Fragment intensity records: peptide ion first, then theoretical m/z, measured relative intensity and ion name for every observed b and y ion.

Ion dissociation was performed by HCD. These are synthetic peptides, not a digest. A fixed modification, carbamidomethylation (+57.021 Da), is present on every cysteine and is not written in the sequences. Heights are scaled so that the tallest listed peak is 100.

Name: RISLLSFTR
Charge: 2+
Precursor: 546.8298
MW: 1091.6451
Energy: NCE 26
Product m/z & Rel. Int. (%) & ion \\
175.119 & 100.0 & y_1 \\
918.541 & 86.8 & b_8 \\
936.551 & 83.8 & y_8 \\
817.493 & 53.6 & b_7 \\
823.467 & 42.6 & y_7 \\
670.425 & 37.1 & b_6 \\
583.393 & 16.6 & b_5 \\
459.774 & 13.8 & b_8 2+ \\

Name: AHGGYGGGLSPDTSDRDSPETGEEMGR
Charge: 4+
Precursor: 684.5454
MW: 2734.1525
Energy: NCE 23
Product m/z & Rel. Int. (%) & ion \\
626.931 & 100.0 & y_17 3+ \\
939.892 & 55.4 & y_17 2+ \\
429.199 & 36.4 & b_10 2+ \\
655.941 & 33.5 & y_18 3+ \\
657.274 & 29.2 & b_8 \\
770.358 & 26.2 & b_9 \\
857.390 & 23.3 & b_10 \\
621.266 & 16.6 & y_5 \\
385.683 & 12.6 & b_9 2+ \\
983.408 & 10.1 & y_18 2+ \\
678.288 & 7.9 & y_6 \\
833.852 & 6.2 & y_15 2+ \\
891.366 & 5.5 & y_16 2+ \\
503.219 & 5.1 & y_9 2+ \\
390.171 & 4.7 & y_7 2+ \\
779.335 & 4.4 & y_7 \\
209.103 & 4.3 & b_2 \\
492.223 & 4.2 & y_4 \\
783.328 & 3.9 & y_14 2+ \\
865.872 & 3.2 & b_18 2+ \\
363.181 & 3.1 & y_3 \\
329.141 & 2.9 & b_8 2+ \\
978.920 & 2.7 & b_20 2+ \\
600.253 & 2.3 & b_7 \\
486.210 & 1.7 & b_5 \\
682.299 & 1.6 & y_12 2+ \\
232.140 & 1.6 & y_2 \\
739.812 & 1.3 & y_13 2+ \\
585.762 & 1.2 & b_13 2+ \\
543.231 & 1.1 & b_6 \\
477.725 & 0.9 & b_11 2+ \\
629.278 & 0.8 & b_14 2+ \\
339.647 & 0.8 & y_6 2+ \\
266.125 & 0.8 & b_3 \\
535.239 & 0.7 & b_12 2+ \\
908.378 & 0.7 & y_8 \\
822.356 & 0.6 & b_17 2+ \\
1005.431 & 0.6 & y_9 \\
1092.463 & 0.6 & y_10 \\
686.631 & 0.6 & b_21 3+ \\
323.146 & 0.5 & b_4 \\
300.630 & 0.5 & b_7 2+ \\
546.735 & 0.5 & y_10 2+ \\
1029.443 & 0.5 & b_21 2+ \\
835.347 & 0.5 & b_25 3+ \\
175.119 & 0.5 & y_1 \\
693.636 & 0.4 & y_19 3+ \\
311.137 & 0.4 & y_5 2+ \\
1069.470 & 0.3 & b_12 \\
1057.954 & 0.3 & b_22 2+ \\
843.026 & 0.3 & y_25 3+ \\
577.584 & 0.2 & b_18 3+ \\
246.615 & 0.2 & y_4 2+ \\

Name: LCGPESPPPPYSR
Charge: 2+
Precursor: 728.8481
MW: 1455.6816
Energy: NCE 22
Product m/z & Rel. Int. (%) & ion \\
813.425 & 100.0 & y_7 \\
592.291 & 42.0 & y_11 2+ \\
644.271 & 30.4 & b_6 \\
716.373 & 21.3 & y_6 \\
274.122 & 21.2 & b_2 \\
1183.574 & 20.3 & y_11 \\
900.457 & 15.7 & y_8 \\
672.306 & 14.4 & y_12 2+ \\
563.780 & 13.5 & y_10 2+ \\
619.320 & 10.8 & y_5 \\
557.239 & 8.7 & b_5 \\
331.143 & 7.7 & b_3 \\
741.324 & 7.3 & b_7 \\
1126.553 & 7.0 & y_10 \\
407.216 & 6.6 & y_7 2+ \\
522.267 & 6.4 & y_4 \\
838.376 & 5.2 & b_8 \\
175.119 & 2.6 & y_1 \\
935.429 & 2.3 & b_9 \\
262.151 & 2.2 & y_2 \\
1029.500 & 1.8 & y_9 \\
1282.577 & 1.2 & b_12 \\
1195.545 & 0.9 & b_11 \\
425.214 & 0.8 & y_3 \\
450.732 & 0.8 & y_8 2+ \\
428.196 & 0.5 & b_4 \\
1032.482 & 0.4 & b_10 \\

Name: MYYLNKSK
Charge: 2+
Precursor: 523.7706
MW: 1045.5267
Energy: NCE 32
Product m/z & Rel. Int. (%) & ion \\
752.430 & 100.0 & y_6 \\
589.367 & 40.1 & y_5 \\
295.111 & 39.8 & b_2 \\
915.493 & 34.3 & y_7 \\
476.283 & 26.0 & y_4 \\
458.250 & 17.3 & y_7 2+ \\
362.240 & 10.9 & y_3 \\
376.719 & 10.5 & y_6 2+ \\
458.174 & 10.0 & b_3 \\
234.145 & 9.3 & y_2 \\
147.113 & 8.1 & y_1 \\
900.428 & 1.7 & b_7 \\
685.301 & 1.0 & b_5 \\

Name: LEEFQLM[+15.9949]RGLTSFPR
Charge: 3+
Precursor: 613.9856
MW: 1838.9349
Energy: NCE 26
Product m/z & Rel. Int. (%) & ion \\
799.411 & 100.0 & y_13 2+ \\
734.890 & 35.2 & y_12 2+ \\
863.933 & 33.9 & y_14 2+ \\
243.134 & 31.9 & b_2 \\
661.356 & 18.5 & y_11 2+ \\
597.327 & 15.1 & y_10 2+ \\
607.320 & 10.7 & y_5 \\
372.177 & 8.4 & b_3 \\
540.785 & 7.9 & y_9 2+ \\
467.267 & 4.6 & y_8 2+ \\
506.272 & 4.3 & y_4 \\
560.776 & 2.5 & b_9 2+ \\
777.425 & 1.7 & y_7 \\
519.245 & 1.7 & b_4 \\
720.404 & 1.6 & y_6 \\
419.240 & 1.6 & y_3 \\
647.304 & 1.6 & b_5 \\
617.318 & 1.4 & b_10 2+ \\
304.164 & 1.0 & y_5 2+ \\
272.172 & 0.9 & y_2 \\
667.842 & 0.8 & b_11 2+ \\
760.388 & 0.8 & b_6 \\
1120.546 & 0.7 & b_9 \\
175.119 & 0.5 & y_1 \\
532.266 & 0.5 & b_8 2+ \\

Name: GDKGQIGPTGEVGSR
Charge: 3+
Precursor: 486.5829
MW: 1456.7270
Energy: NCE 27
Product m/z & Rel. Int. (%) & ion \\
604.305 & 100.0 & y_6 \\
401.706 & 88.4 & y_8 2+ \\
418.241 & 61.5 & y_4 \\
319.172 & 59.1 & y_3 \\
705.353 & 58.5 & y_7 \\
656.336 & 55.6 & b_7 \\
486.231 & 51.6 & b_5 \\
802.405 & 50.8 & y_8 \\
599.315 & 48.3 & b_6 \\
547.283 & 29.4 & y_5 \\
430.217 & 26.9 & y_9 2+ \\
859.427 & 17.3 & y_9 \\
328.672 & 8.9 & b_7 2+ \\
358.172 & 8.2 & b_4 \\
427.722 & 6.7 & b_9 2+ \\
1040.501 & 6.6 & b_11 \\
486.759 & 5.9 & y_10 2+ \\
209.624 & 5.6 & y_4 2+ \\
854.437 & 5.3 & b_9 \\
643.347 & 5.3 & y_13 2+ \\
175.119 & 4.5 & y_1 \\
300.161 & 4.3 & b_6 2+ \\
262.151 & 4.0 & y_2 \\
911.458 & 4.0 & b_10 \\
570.288 & 3.4 & b_12 2+ \\
520.754 & 2.8 & b_11 2+ \\
301.151 & 2.8 & b_3 \\
173.056 & 2.8 & b_2 \\
243.619 & 2.5 & b_5 2+ \\
377.198 & 2.0 & b_8 2+ \\
456.233 & 1.8 & b_10 2+ \\
302.656 & 1.7 & y_6 2+ \\
353.180 & 0.8 & y_7 2+ \\
274.145 & 0.6 & y_5 2+ \\

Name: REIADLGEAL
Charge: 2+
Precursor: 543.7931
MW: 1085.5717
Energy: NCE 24
Product m/z & Rel. Int. (%) & ion \\
884.447 & 100.0 & b_8 \\
203.139 & 46.8 & y_2 \\
955.484 & 35.8 & b_9 \\
442.727 & 35.0 & b_8 2+ \\
698.383 & 27.6 & b_6 \\
755.405 & 23.7 & b_7 \\
132.102 & 21.0 & y_1 \\
478.246 & 19.1 & b_9 2+ \\
585.299 & 12.6 & b_5 \\
378.206 & 10.8 & b_7 2+ \\
470.272 & 4.2 & b_4 \\
349.695 & 2.8 & b_6 2+ \\
389.203 & 2.6 & y_4 \\
399.235 & 2.5 & b_3 \\
502.287 & 2.0 & y_5 \\
332.182 & 1.5 & y_3 \\
286.151 & 0.5 & b_2 \\
617.314 & 0.5 & y_6 \\
688.351 & 0.4 & y_7 \\

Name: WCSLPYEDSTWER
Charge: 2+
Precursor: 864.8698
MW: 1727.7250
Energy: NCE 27
Product m/z & Rel. Int. (%) & ion \\
1182.506 & 100.0 & y_9 \\
1382.622 & 28.3 & y_11 \\
347.117 & 24.1 & b_2 \\
434.149 & 18.0 & b_3 \\
591.757 & 10.3 & y_9 2+ \\
1295.590 & 7.0 & y_10 \\
678.321 & 6.7 & y_5 \\
793.348 & 5.2 & y_6 \\
1085.453 & 5.0 & y_8 \\
547.233 & 4.7 & b_4 \\
922.390 & 3.8 & y_7 \\
1542.653 & 3.3 & y_12 \\
648.299 & 2.5 & y_10 2+ \\
175.119 & 2.3 & y_1 \\
304.162 & 1.7 & y_2 \\
490.241 & 1.7 & y_3 \\
591.289 & 1.1 & y_4 \\
771.830 & 0.8 & y_12 2+ \\
807.349 & 0.4 & b_6 \\
1138.451 & 0.3 & b_9 \\
936.392 & 0.3 & b_7 \\
644.286 & 0.3 & b_5 \\

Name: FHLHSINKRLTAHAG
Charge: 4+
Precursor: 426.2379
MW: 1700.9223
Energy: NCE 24
Product m/z & Rel. Int. (%) & ion \\
519.292 & 100.0 & b_13 3+ \\
518.959 & 79.6 & y_14 3+ \\
473.272 & 63.0 & y_13 3+ \\
473.605 & 47.6 & b_12 3+ \\
584.333 & 34.0 & y_11 2+ \\
285.135 & 31.5 & b_2 \\
484.275 & 28.8 & y_9 2+ \\
389.891 & 23.6 & y_11 3+ \\
147.076 & 21.5 & y_2 \\
268.142 & 15.6 & b_4 2+ \\
540.817 & 14.2 & y_10 2+ \\
652.863 & 13.8 & y_12 2+ \\
435.578 & 9.5 & y_12 3+ \\
398.219 & 7.4 & b_3 \\
311.658 & 7.0 & b_5 2+ \\
535.278 & 6.1 & b_4 \\
709.904 & 5.1 & b_12 2+ \\
427.254 & 3.5 & y_8 2+ \\
368.200 & 3.0 & b_6 2+ \\
284.135 & 3.0 & y_3 \\
378.549 & 2.5 & b_9 3+ \\
709.405 & 2.5 & y_13 2+ \\
360.881 & 2.0 & y_10 3+ \\

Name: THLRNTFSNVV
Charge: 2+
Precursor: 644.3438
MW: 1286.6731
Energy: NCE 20
Product m/z & Rel. Int. (%) & ion \\
585.804 & 100.0 & b_10 2+ \\
536.270 & 40.6 & b_9 2+ \\
239.114 & 5.6 & b_2 \\
870.458 & 5.6 & b_7 \\
1049.574 & 5.1 & y_9 \\
1071.533 & 4.6 & b_9 \\
957.490 & 3.2 & b_8 \\
217.155 & 2.8 & y_2 \\
723.390 & 2.0 & b_6 \\
418.230 & 1.9 & y_4 \\
593.820 & 1.7 & y_10 2+ \\
352.198 & 1.5 & b_3 \\
936.490 & 1.5 & y_8 \\
508.299 & 1.1 & b_4 \\
479.249 & 1.0 & b_8 2+ \\
565.298 & 0.9 & y_5 \\
1170.601 & 0.8 & b_10 \\
435.733 & 0.7 & b_7 2+ \\

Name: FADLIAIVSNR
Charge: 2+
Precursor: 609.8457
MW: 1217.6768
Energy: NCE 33
Product m/z & Rel. Int. (%) & ion \\
659.383 & 100.0 & y_6 \\
334.140 & 73.3 & b_3 \\
772.468 & 44.1 & y_7 \\
588.346 & 30.7 & y_5 \\
475.262 & 26.4 & y_4 \\
1000.579 & 21.6 & y_9 \\
447.224 & 20.8 & b_4 \\
219.113 & 16.4 & b_2 \\
376.194 & 15.3 & y_3 \\
175.119 & 12.6 & y_1 \\
885.552 & 9.6 & y_8 \\
631.345 & 6.0 & b_6 \\
1071.616 & 5.6 & y_10 \\
560.308 & 5.1 & b_5 \\
289.162 & 4.0 & y_2 \\